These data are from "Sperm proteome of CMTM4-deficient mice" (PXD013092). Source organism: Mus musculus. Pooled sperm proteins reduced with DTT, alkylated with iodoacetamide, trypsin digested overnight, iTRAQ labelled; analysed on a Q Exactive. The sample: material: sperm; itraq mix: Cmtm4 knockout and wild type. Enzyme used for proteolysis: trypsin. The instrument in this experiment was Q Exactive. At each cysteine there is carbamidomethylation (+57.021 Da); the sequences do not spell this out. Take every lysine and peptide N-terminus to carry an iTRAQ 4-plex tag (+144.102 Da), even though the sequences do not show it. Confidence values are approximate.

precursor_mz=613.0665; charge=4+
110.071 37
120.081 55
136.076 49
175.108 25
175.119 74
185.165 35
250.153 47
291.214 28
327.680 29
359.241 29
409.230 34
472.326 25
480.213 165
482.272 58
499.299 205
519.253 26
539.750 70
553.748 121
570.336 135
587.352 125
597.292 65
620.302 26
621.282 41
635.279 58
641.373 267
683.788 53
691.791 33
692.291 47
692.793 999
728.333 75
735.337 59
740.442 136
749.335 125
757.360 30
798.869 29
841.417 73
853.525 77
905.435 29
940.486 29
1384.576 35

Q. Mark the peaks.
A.
y1 +R 175.119
y4 +PLN 499.299
y4²⁺ 250.153
y5 +A 570.336
y6 +A 641.373
y7 +V 740.442
y8 +L 853.525
b4 519.253
b5 +T 620.302
b6 +H 757.360
b8²⁺ +SD 480.213
b9²⁺ +F 553.748
b10²⁺ +Y 635.279
b11 +D 1384.576
b11²⁺ 692.793
b12²⁺ +I 749.335
b13²⁺ +V 798.869
y4-NH3 482.272
b11-H2O²⁺ 683.788
imm H 110.071
imm F 120.081
imm Y 136.076

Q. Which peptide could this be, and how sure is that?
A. TGSETHSDFYDIVLVAAPLNR
Conf.: secure

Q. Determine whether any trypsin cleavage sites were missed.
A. Missed cleavages: none.

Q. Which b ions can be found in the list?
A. b4, b5, b6, b8, b9, b10, b11, b12 and b13.

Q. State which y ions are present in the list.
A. y1, y4, y5, y6, y7 and y8.

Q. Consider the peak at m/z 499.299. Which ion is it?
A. m/z 499.299 is assigned as y4, that is, the last 4 residues (PLNR), charge 1+.